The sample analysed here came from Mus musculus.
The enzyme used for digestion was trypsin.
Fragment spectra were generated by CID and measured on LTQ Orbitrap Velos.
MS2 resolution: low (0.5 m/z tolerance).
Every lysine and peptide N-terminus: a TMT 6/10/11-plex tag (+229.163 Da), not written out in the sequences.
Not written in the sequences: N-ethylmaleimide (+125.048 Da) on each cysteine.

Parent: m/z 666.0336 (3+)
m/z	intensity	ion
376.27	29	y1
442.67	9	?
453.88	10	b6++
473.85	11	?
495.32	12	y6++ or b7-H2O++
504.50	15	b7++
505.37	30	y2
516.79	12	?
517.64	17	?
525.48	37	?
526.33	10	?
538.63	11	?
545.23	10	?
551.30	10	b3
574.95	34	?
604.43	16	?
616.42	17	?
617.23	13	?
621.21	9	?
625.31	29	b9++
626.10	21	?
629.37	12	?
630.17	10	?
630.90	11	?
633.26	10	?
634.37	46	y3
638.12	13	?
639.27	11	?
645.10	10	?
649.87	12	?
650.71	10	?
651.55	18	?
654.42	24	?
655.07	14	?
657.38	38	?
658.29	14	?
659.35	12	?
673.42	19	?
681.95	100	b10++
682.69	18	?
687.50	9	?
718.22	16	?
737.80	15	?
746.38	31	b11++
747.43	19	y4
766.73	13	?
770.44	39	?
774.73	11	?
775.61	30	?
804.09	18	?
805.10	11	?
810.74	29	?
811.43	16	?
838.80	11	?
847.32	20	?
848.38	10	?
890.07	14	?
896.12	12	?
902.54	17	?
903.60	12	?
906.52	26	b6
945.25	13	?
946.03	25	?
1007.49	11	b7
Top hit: SSFQQVTNQLEEK (0.90)
PTMs: only the fixed ones | Elemental formula: C81[13C]8H144N20[15N]2O29 | Theoretical neutral mass: 1995.0679 Da | Precursor error: +5.6 ppm | Bond coverage: 7 of 12 | Protein match: Golgin subfamily A member 4 (Golga4, Q91VW5) | Location: 1305-1317 | Order not shown by the fragments: S1-F3, Q4-V6, N8-Q9